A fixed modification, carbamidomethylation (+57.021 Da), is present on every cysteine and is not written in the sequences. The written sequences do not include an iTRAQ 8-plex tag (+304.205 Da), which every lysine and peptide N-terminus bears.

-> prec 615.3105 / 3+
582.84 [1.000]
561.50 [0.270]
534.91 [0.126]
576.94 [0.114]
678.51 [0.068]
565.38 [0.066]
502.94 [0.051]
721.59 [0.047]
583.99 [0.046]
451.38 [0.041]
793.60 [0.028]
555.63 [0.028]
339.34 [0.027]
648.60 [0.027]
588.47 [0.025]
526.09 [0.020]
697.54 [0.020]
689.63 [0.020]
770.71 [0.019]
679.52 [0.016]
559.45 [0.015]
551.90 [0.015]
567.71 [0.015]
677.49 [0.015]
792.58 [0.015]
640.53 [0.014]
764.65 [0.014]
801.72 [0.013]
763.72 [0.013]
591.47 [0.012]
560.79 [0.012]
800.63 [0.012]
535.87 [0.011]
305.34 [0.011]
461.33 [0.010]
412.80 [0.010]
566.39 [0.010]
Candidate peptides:
#1 RFS[+79.9663]M[+15.9949]EDLNK - 90%
Modifications: phosphorylation on S3 and oxidation on M4; Theoretical neutral mass: 1842.9161 Da; Precursor mass error: -3.5 ppm; Intensity explained: 63%; Bond coverage: 4 of 8; Neutral mass: 1842.910 Da
Peak labels:
- y1 +K, 451.38
- y2 +N, 565.38
- y3 +L, 678.51
- y4 +D, 793.60
- b8++, 697.54
- b3-H3PO4++, 339.34
- b6-H3PO4++, 534.91
- b8-H3PO4++, 648.60
- prec-H3PO4+++, 582.84
- y2 isotope, 566.39
- y3 isotope, 679.52

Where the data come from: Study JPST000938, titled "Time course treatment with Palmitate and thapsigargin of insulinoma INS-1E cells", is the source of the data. The specimen is from Rattus rattus. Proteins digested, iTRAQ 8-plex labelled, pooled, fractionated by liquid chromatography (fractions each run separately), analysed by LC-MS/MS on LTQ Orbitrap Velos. Conditions of this sample: material: INS-1E insulinoma cells; strain: INS-1E. Enzymatic digestion was performed using trypsin. MS/MS on LTQ Orbitrap Velos, fragmentation by CID. Expect fragment mass errors of up to 0.5 m/z.